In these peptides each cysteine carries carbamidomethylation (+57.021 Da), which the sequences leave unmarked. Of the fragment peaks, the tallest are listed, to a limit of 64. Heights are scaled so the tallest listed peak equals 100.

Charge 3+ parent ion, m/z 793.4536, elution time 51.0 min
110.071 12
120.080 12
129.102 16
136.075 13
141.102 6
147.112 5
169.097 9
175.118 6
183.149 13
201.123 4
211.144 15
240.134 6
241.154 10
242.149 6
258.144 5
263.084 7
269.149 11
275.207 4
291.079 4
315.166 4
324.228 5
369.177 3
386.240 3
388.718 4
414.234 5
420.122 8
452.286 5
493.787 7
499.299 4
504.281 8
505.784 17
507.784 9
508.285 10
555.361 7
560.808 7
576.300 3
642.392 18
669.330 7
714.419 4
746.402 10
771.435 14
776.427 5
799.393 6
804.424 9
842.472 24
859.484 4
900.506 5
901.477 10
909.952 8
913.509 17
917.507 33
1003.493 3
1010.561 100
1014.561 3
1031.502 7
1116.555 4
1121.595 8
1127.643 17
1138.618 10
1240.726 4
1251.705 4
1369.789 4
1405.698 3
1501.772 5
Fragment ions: 555.361 -> y5, 642.392 -> y6 +S, 771.435 -> y7 +E, 842.472 -> y8 +A, 913.509 -> y9 +A, 1010.561 -> y10 +P, 505.784 -> y10(2+), 1138.618 -> y11 +Q, 1251.705 -> y12 +L, 201.123 -> b2 +IS, 315.166 -> b3 +N, 414.234 -> b4 +V, 804.424 -> b7 +KDF, 917.507 -> b8 +L, 1014.561 -> b9 +P, 507.784 -> b9(2+), 1127.643 -> b10 +I, 1240.726 -> b11 +L, 324.228 -> y3-18, 1121.595 -> y11-17, 560.808 -> y11-18(2+), 386.240 -> a4, 776.427 -> a7, 141.102 -> internal PA-28, 169.097 -> internal PA, 183.149 -> internal LP-28, 211.144 -> internal LP, 240.134 -> internal PAA, 242.149 -> internal LQ, 369.177 -> internal PAAE, 452.286 -> internal PILQ, 504.281 -> internal KDFL, 120.080 -> imm F, 508.285 -> b9(2+) M+1
Candidate: ISNVKDFLPILQPAAESGRPLL
Confidence in the match: almost certain, 99%
Modifications: none | Monoisotopic mass: 2377.3369 Da | Mass error: +0.9 ppm | Bond coverage: 14 of 21 | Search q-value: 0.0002 | Observed mass: 2377.339 Da

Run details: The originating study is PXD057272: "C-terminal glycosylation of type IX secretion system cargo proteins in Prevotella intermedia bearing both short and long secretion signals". Taxon: Prevotella intermedia ATCC 25611 = DSM 20706. Recorded for this sample: strain: ATCC 25611; medium: brain-heart infusion and tryptic soy broth with hemin, vitamin K and cysteine; time: 24 h growth. The peptides result from digestion with trypsin. The mass spectrometer was Orbitrap Fusion Lumos.